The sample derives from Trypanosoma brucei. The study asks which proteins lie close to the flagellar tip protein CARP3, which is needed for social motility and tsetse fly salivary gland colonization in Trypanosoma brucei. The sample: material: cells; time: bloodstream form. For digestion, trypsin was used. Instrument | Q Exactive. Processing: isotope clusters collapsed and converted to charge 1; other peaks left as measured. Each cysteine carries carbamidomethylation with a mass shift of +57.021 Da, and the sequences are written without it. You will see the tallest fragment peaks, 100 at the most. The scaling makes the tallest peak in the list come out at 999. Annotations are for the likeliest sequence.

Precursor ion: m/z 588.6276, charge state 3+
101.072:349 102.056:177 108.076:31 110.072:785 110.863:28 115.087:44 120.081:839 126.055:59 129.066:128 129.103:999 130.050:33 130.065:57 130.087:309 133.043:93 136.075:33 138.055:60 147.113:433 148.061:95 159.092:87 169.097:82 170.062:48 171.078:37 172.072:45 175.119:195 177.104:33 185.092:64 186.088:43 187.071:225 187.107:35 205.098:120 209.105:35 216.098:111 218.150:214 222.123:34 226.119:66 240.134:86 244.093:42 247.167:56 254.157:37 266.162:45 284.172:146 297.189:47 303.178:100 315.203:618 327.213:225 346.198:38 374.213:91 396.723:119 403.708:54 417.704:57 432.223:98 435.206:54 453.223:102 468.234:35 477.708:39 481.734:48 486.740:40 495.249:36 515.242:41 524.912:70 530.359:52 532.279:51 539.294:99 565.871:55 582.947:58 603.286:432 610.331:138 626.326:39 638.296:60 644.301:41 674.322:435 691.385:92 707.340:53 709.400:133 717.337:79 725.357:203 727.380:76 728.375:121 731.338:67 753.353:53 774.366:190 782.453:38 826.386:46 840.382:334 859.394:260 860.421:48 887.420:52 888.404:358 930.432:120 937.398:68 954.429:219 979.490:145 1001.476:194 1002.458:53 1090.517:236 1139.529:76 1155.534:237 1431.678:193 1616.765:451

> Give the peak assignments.
- immonium H, 110.072
- y1-H2O, 129.103
- y1-NH3, 130.087
- y1, 147.113
- y2, 218.150
- y3, 315.203
- b3, 327.213
- b7-H2O^2, 346.198
- b8-H2O^2, 396.723
- y5, 539.294
- parent-NH3^3, 582.947
- y6, 610.331
- b7-H2O, 691.385
- b7, 709.400
- y7, 725.357
- y8, 840.382
- y9-NH3, 937.398
- y9, 954.429

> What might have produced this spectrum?
LGRPPSTTNDDASHPAK
Confidence in the match: 0.99